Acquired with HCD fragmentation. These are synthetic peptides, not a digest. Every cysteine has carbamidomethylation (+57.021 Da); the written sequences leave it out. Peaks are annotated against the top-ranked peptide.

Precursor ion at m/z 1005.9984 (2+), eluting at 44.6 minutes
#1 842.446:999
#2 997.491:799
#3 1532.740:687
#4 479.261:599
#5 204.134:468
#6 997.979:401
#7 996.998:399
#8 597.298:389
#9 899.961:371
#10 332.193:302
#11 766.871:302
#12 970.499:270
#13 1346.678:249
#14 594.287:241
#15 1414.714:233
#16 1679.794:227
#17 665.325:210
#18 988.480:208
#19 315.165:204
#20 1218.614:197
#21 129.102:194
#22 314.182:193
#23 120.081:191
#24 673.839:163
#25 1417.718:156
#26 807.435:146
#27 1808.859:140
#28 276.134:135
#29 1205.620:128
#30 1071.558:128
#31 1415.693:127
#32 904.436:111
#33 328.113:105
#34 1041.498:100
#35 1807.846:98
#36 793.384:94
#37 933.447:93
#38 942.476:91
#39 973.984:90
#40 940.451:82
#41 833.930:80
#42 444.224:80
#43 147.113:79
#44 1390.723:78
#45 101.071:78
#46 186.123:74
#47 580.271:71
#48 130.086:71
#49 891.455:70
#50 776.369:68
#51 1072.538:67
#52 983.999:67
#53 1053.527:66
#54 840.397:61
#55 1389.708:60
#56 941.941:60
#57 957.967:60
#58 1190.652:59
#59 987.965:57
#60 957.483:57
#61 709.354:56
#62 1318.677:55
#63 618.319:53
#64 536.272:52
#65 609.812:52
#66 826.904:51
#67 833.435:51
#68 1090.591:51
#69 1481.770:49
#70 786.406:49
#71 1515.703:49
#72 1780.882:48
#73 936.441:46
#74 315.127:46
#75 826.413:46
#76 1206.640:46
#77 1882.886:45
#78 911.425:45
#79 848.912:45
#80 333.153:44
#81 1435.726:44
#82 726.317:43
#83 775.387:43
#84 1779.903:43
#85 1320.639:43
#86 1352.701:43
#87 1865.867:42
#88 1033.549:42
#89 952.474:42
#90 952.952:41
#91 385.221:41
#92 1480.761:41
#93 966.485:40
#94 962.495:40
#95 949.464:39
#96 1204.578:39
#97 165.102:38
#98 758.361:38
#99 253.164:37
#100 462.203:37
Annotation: 147.11 y1+; 204.13 y2+; 332.19 y3+; 479.26 y4+; 594.29 y5+; 665.33 y6+; 793.38 y7+; 940.45 y8+; 1041.50 y9+; 1414.71 y12+; 842.45 y14++; 899.96 y15++; 957.48 y16++; 328.11 b3+; 597.30 b5+; 807.44 b7+; 970.50 b8+; 1071.56 b9+; 536.27 b9++; 1218.61 b10+; 609.81 b10++; 1346.68 b11+; 673.84 b11++; 1417.72 b12+; 709.35 b12++; 1532.74 b13+; 766.87 b13++; 1679.79 b14+; 840.40 b14++; 1807.85 b15+; 904.44 b15++; 129.10 y1-H2O+; 130.09 y1-NH3+; 186.12 y2-H2O+; 314.18 y3-H2O+; 315.17 y3-NH3+; 833.44 y14-H2O++; 833.93 y14-NH3++; 1780.88 y15-H2O+; 891.46 y15-NH3++; 580.27 b5-NH3+; 1053.53 b9-H2O+; 1515.70 b13-NH3+; 758.36 b13-NH3++; 1318.68 a11+; 1389.71 a12+; 997.00 prec-H2O++; 997.49 prec-NH3++; 276.13 internal FQ; 315.13 internal QAD; 333.15 internal FQG; 385.22 internal DLR; 101.07 immonium Q; 120.08 immonium F; 1390.72 a12+ M+1; 1808.86 b15+ M+1
Rank 1: PDDLRPLYTFQADFQGK
Confidence in the match: 0.99
Alternatives: none close
Modifications: none | Error: -1.2 ppm | Bond coverage: 14 of 16 | Precursor neutral mass: 2009.982 Da